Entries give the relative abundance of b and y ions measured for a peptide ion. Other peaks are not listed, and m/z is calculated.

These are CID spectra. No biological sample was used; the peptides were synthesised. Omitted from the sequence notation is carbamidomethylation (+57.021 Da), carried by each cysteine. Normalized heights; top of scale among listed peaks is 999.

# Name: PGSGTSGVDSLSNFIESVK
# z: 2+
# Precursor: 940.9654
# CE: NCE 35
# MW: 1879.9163
mass & Int. & ion \\
923.483 & 999 & y8 \\
1123.599 & 551 & y10 \\
1238.626 & 538 & y11 \\
758.332 & 320 & b9 \\
863.928 & 230 & y17 2+ \\
1036.567 & 179 & y9 \\
892.439 & 166 & y18 2+ \\
791.902 & 154 & y15 2+ \\
1394.716 & 154 & y13 \\
643.305 & 141 & b8 \\
836.451 & 128 & y7 \\
1337.695 & 128 & y12 \\
722.408 & 115 & y6 \\
741.378 & 115 & y14 2+ \\
845.364 & 102 & b10 \\
1045.480 & 102 & b12 \\
1481.748 & 102 & y14 \\
820.412 & 90 & y16 2+ \\
1419.675 & 90 & b15 \\
333.213 & 77 & y3 \\
575.340 & 77 & y5 \\
1159.523 & 77 & b13 \\
1734.818 & 77 & b18 \\
462.256 & 64 & y4 \\
544.236 & 64 & b7 \\
958.448 & 64 & b11 \\
1306.591 & 64 & b14 \\
1548.718 & 51 & b16 \\
1582.796 & 51 & y15 \\
400.183 & 38 & b5 \\
487.215 & 38 & b6 \\
518.787 & 38 & y9 2+ \\
619.817 & 38 & y11 2+ \\
669.351 & 38 & y12 2+ \\
697.862 & 38 & y13 2+ \\
1635.750 & 38 & b17 \\
562.303 & 26 & y10 2+ \\
1639.817 & 13 & y16 \\
$$$$

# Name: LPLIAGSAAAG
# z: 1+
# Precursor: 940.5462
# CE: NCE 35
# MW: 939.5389
mass & Int. & ion \\
865.514 & 999 & b10 \\
794.477 & 440 & b9 \\
723.440 & 360 & b8 \\
508.349 & 100 & b5 \\
617.325 & 60 & y8 \\
324.228 & 40 & b3 \\
504.241 & 40 & y7 \\
652.403 & 40 & b7 \\
565.371 & 30 & b6 \\
437.312 & 20 & b4 \\
827.462 & 20 & y10 \\
730.409 & 10 & y9 \\
$$$$

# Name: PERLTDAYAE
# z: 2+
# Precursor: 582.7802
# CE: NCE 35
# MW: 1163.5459
mass & Int. & ion \\
509.254 & 999 & b9 2+ \\
946.463 & 889 & b8 \\
473.735 & 519 & b8 2+ \\
783.400 & 460 & b7 \\
1017.500 & 460 & b9 \\
712.362 & 320 & b6 \\
496.288 & 280 & b4 \\
219.098 & 270 & y2 \\
597.336 & 120 & b5 \\
392.203 & 110 & b7 2+ \\
382.161 & 100 & y3 \\
383.204 & 100 & b3 \\
356.685 & 90 & b6 2+ \\
453.198 & 80 & y4 \\
227.103 & 30 & b2 \\
568.225 & 30 & y5 \\
669.273 & 30 & y6 \\
938.458 & 30 & y8 \\
469.733 & 20 & y8 2+ \\
782.357 & 20 & y7 \\
$$$$

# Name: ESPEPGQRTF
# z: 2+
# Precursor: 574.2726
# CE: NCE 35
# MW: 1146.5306
mass & Int. & ion \\
466.235 & 999 & y8 2+ \\
705.368 & 190 & y6 \\
931.463 & 60 & y8 \\
443.177 & 50 & b4 \\
491.733 & 30 & b9 2+ \\
217.082 & 20 & b2 \\
353.188 & 10 & y6 2+ \\
423.235 & 10 & y3 \\
551.294 & 10 & y4 \\
$$$$

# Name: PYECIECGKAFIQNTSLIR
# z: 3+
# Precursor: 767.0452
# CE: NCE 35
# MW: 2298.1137
mass & Int. & ion \\
1020.006 & 999 & y17 2+ \\
955.485 & 539 & y16 2+ \\
831.468 & 470 & y7 \\
818.927 & 340 & y14 2+ \\
703.410 & 300 & y6 \\
1101.538 & 290 & y18 2+ \\
944.552 & 220 & y8 \\
875.469 & 210 & y15 2+ \\
754.406 & 190 & y13 2+ \\
792.323 & 160 & b6 \\
1091.621 & 160 & y9 \\
663.281 & 140 & b5 \\
589.367 & 130 & y5 \\
674.391 & 130 & y12 2+ \\
678.292 & 130 & b11 2+ \\
390.166 & 120 & b3 \\
604.757 & 120 & b10 2+ \\
1162.658 & 120 & y10 \\
952.354 & 100 & b7 \\
488.319 & 90 & y4 \\
734.834 & 90 & b12 2+ \\
261.123 & 80 & b2 \\
550.197 & 80 & b4 \\
798.863 & 80 & b13 2+ \\
1137.470 & 70 & b9 \\
855.884 & 60 & b14 2+ \\
645.880 & 50 & y11 2+ \\
1009.375 & 40 & b8 \\
1208.507 & 40 & b10 \\
1355.576 & 40 & b11 \\
401.287 & 30 & y3 \\
546.314 & 30 & y9 2+ \\
906.408 & 30 & b15 2+ \\
949.924 & 30 & b16 2+ \\
1468.660 & 30 & b12 \\
288.203 & 20 & y2 \\
472.780 & 20 & y8 2+ \\
581.833 & 20 & y10 2+ \\
1063.008 & 20 & b18 2+ \\
416.238 & 10 & y7 2+ \\
$$$$

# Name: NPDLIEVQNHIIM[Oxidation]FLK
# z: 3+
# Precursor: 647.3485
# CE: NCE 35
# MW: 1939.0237
mass & Int. & ion \\
807.458 & 999 & y13 2+ \\
750.916 & 779 & y12 2+ \\
694.374 & 749 & y11 2+ \\
864.971 & 440 & y14 2+ \\
629.852 & 370 & y10 2+ \\
580.788 & 150 & b10 2+ \\
440.214 & 110 & b4 \\
667.385 & 60 & y5 \\
553.298 & 50 & b5 \\
212.103 & 40 & b2 \\
554.301 & 40 & y4 \\
913.498 & 40 & y15 2+ \\
327.130 & 30 & b3 \\
516.289 & 30 & y8 2+ \\
767.390 & 30 & b13 2+ \\
780.469 & 30 & y6 \\
781.409 & 30 & b7 \\
840.924 & 30 & b14 2+ \\
682.341 & 20 & b6 \\
459.267 & 10 & y7 2+ \\
917.528 & 10 & y7 \\
$$$$

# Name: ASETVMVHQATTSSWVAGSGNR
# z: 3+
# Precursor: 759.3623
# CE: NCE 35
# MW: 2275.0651
mass & Int. & ion \\
893.925 & 999 & b17 2+ \\
490.237 & 706 & y5 \\
858.406 & 656 & b16 2+ \\
561.274 & 525 & y6 \\
660.342 & 333 & y7 \\
922.436 & 323 & b18 2+ \\
965.952 & 323 & b19 2+ \\
894.926 & 252 & y17 2+ \\
715.833 & 182 & b14 2+ \\
808.872 & 182 & b15 2+ \\
433.215 & 161 & y4 \\
346.183 & 121 & y3 \\
846.422 & 111 & y8 \\
1051.484 & 101 & b21 2+ \\
718.344 & 81 & b7 \\
672.317 & 71 & b13 2+ \\
628.801 & 61 & b12 2+ \\
933.454 & 61 & y9 \\
994.984 & 61 & y19 2+ \\
1020.486 & 61 & y10 \\
1054.499 & 61 & b10 \\
619.276 & 50 & b6 \\
711.342 & 50 & y14 2+ \\
527.753 & 40 & b10 2+ \\
779.871 & 40 & y15 2+ \\
829.406 & 40 & y16 2+ \\
1155.546 & 40 & b11 \\
289.162 & 30 & y2 \\
423.714 & 30 & y8 2+ \\
492.234 & 30 & b9 2+ \\
578.277 & 30 & b11 2+ \\
611.794 & 30 & y12 2+ \\
647.313 & 30 & y13 2+ \\
1256.594 & 30 & b12 \\
330.675 & 20 & y7 2+ \\
389.167 & 20 & b4 \\
488.235 & 20 & b5 \\
510.746 & 20 & y10 2+ \\
855.403 & 20 & b8 \\
944.460 & 20 & y18 2+ \\
983.461 & 20 & b9 \\
1121.533 & 20 & y11 \\
1430.658 & 20 & b14 \\
288.119 & 10 & b3 \\
1222.581 & 10 & y12 \\
1343.626 & 10 & b13 \\
$$$$

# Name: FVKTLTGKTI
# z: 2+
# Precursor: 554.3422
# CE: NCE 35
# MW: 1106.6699
mass & Int. & ion \\
488.795 & 999 & b9 2+ \\
875.535 & 919 & b8 \\
733.445 & 519 & y7 \\
861.540 & 519 & y8 \\
431.274 & 490 & y8 2+ \\
519.314 & 290 & y5 \\
233.150 & 210 & y2 \\
690.419 & 190 & b6 \\
476.287 & 180 & b4 \\
632.398 & 180 & y6 \\
589.371 & 160 & b5 \\
418.266 & 150 & y4 \\
438.271 & 150 & b8 2+ \\
480.808 & 150 & y9 2+ \\
247.144 & 140 & b2 \\
747.440 & 100 & b7 \\
375.239 & 90 & b3 \\
976.583 & 30 & b9 \\
361.245 & 20 & y3 \\
960.609 & 10 & y9 \\
$$$$

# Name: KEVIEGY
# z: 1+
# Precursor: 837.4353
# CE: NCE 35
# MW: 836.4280
mass & Int. & ion \\
599.340 & 999 & b5 \\
470.297 & 529 & b4 \\
656.361 & 480 & b6 \\
357.213 & 230 & b3 \\
258.145 & 150 & b2 \\
580.298 & 90 & y5 \\
368.145 & 60 & y3 \\
481.229 & 60 & y4 \\
709.340 & 60 & y6 \\
$$$$

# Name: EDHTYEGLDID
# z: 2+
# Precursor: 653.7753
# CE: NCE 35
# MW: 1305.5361
mass & Int. & ion \\
1060.422 & 999 & b9 \\
587.257 & 949 & b10 2+ \\
530.715 & 629 & b9 2+ \\
945.395 & 470 & b8 \\
775.289 & 100 & b6 \\
362.156 & 90 & y3 \\
247.129 & 70 & y2 \\
532.261 & 70 & y5 \\
646.247 & 70 & b5 \\
832.311 & 50 & b7 \\
473.201 & 40 & b8 2+ \\
475.240 & 30 & y4 \\
483.183 & 30 & b4 \\
589.254 & 30 & y10 2+ \\
824.367 & 30 & y7 \\
1062.474 & 30 & y9 \\
1173.506 & 20 & b10 \\
661.304 & 10 & y6 \\
925.415 & 10 & y8 \\
1177.501 & 10 & y10 \\
$$$$

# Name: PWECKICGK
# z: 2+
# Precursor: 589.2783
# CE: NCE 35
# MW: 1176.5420
mass & Int. & ion \\
894.417 & 999 & y7 \\
540.752 & 619 & y8 2+ \\
765.375 & 450 & y6 \\
284.139 & 410 & b2 \\
364.165 & 230 & y3 \\
413.182 & 180 & b3 \\
477.249 & 180 & y4 \\
1080.496 & 150 & y8 \\
814.392 & 140 & b6 \\
573.213 & 130 & b4 \\
605.344 & 120 & y5 \\
974.422 & 120 & b7 \\
701.308 & 100 & b5 \\
516.226 & 90 & b8 2+ \\
1031.444 & 70 & b8 \\
487.715 & 60 & b7 2+ \\
204.134 & 40 & y2 \\
383.191 & 10 & y6 2+ \\
$$$$

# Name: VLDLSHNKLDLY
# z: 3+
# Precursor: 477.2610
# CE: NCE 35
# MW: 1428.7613
mass & Int. & ion \\
609.312 & 999 & y10 2+ \\
665.854 & 270 & y11 2+ \\
213.160 & 60 & b2 \\
624.851 & 50 & b11 2+ \\
551.798 & 40 & y9 2+ \\
182.081 & 20 & y1 \\
495.256 & 20 & y8 2+ \\
$$$$

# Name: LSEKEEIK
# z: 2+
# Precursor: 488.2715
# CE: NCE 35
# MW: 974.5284
mass & Int. & ion \\
431.729 & 999 & y7 2+ \\
716.346 & 569 & b6 \\
829.430 & 549 & b7 \\
775.420 & 420 & y6 \\
260.197 & 370 & y2 \\
646.377 & 300 & y5 \\
862.452 & 280 & y7 \\
518.282 & 200 & y4 \\
201.123 & 110 & b2 \\
388.213 & 110 & y6 2+ \\
587.304 & 110 & b5 \\
147.113 & 100 & y1 \\
389.239 & 90 & y3 \\
458.261 & 60 & b4 \\
294.155 & 20 & b5 2+ \\
323.692 & 20 & y5 2+ \\
330.166 & 20 & b3 \\
415.219 & 10 & b7 2+ \\
$$$$

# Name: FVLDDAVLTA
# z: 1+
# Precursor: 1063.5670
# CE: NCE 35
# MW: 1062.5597
mass & Int. & ion \\
873.472 & 999 & b8 \\
974.519 & 989 & b9 \\
760.388 & 749 & b7 \\
661.319 & 170 & b6 \\
475.255 & 90 & b4 \\
817.430 & 70 & y8 \\
590.282 & 60 & b5 \\
916.499 & 40 & y9 \\
360.228 & 20 & b3 \\
704.346 & 10 & y7 \\
$$$$